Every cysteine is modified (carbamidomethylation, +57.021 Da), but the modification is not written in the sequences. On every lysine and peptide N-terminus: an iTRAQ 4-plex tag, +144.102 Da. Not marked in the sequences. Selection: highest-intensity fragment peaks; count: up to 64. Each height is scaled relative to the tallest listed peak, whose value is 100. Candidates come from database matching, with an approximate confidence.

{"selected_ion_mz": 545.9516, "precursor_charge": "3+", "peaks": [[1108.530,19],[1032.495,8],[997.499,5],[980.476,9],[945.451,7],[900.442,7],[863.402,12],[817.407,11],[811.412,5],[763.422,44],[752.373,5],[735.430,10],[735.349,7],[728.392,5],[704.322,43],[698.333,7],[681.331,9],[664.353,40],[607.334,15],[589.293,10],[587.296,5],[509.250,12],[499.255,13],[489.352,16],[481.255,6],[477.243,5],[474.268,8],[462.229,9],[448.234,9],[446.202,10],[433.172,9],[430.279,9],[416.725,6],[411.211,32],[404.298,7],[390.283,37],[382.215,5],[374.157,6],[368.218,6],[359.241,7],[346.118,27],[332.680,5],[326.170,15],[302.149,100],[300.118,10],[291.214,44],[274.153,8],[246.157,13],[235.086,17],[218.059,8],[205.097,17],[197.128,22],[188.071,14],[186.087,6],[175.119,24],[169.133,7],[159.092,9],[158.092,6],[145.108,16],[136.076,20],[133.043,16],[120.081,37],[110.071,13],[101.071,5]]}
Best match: STSFNVQDLLPDR
Reliability: 60%
Also possible: none
Assignments:
imm Q: 101.071
imm F: 120.081
cleaved tag: 145.108
y1-NH3+: 158.092
y1+: 175.119
b5+: 681.331
y6+: 728.392

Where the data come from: The origin of the sample is Mus musculus. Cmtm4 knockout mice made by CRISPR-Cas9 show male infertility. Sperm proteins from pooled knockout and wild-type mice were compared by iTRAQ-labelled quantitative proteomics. Sample conditions: material: sperm; itraq mix: Cmtm4 knockout and wild type. Enzyme used for proteolysis: trypsin. Acquisition instrument: Q Exactive.